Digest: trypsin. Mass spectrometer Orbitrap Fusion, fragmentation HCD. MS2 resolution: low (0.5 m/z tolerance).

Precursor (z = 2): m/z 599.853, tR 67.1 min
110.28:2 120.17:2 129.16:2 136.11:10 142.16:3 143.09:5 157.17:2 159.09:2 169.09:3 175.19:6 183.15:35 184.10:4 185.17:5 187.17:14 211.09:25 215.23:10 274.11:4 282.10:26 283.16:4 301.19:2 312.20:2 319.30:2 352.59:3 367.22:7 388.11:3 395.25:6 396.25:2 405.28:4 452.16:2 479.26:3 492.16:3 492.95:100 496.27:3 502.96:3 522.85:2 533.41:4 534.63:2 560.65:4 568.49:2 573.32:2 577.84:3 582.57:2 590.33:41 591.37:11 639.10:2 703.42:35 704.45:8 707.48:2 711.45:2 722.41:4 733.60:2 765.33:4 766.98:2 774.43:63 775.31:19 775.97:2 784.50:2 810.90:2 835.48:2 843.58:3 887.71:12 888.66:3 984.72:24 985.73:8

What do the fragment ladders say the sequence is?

The neutral mass is 1197.691 Da for the 2+ precursor at m/z 599.853.

y fragments, read from the C-terminus, starting with one water and one proton (19.018):
y1 175.19: +156.17 = R
y2 274.11: +98.92 = V
y3 405.28: +131.17 = M
y4 533.41: +128.13 = K/Q
y5 590.33: +56.92 = G
y6 703.42: +113.09 = L/I
y7 774.43: +71.01 = A
y8 887.71: +113.28 = L/I
y9 984.72: +97.01 = P
Taking the last y ion from MH+ leaves 213.98 = a gap that may be D + V, or L/I + T (this step gives no order)

b series, N-terminal end first, starting from the mass of a proton (1.007):
b2 215.23: +214.22 = a gap that may be D + V, or L/I + T (this step gives no order)
b3 312.20: +96.97 = P
b5 496.27: +184.07 = a gap that may be A + L/I, or P + S (this step gives no order)

The steps fix {214.22}PLALG(K/Q)MVR, where a mass stands for residues that they leave open. Mass does not tell L from I, so L stands for either.

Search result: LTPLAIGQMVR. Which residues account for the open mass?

214.22 = LT (calculated 214.132)
The peptide's calculated mass is 1197.690 Da.

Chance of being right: 99%
Fragment matches: 175.19 (y1), 187.17 (a2), 215.23 (b2), 274.11 (y2), 312.20 (b3), 405.28 (y3), 492.95 (y9(2+)), 496.27 (b5), 533.41 (y4), 573.32 (y5-17), 590.33 (y5), 591.37 (y5 iso1), 703.42 (y6), 704.45 (y6 iso1), 774.43 (y7), 775.31 (y7 iso1), 887.71 (y8), 888.66 (y8 iso1), 984.72 (y9), 985.73 (y9 iso1)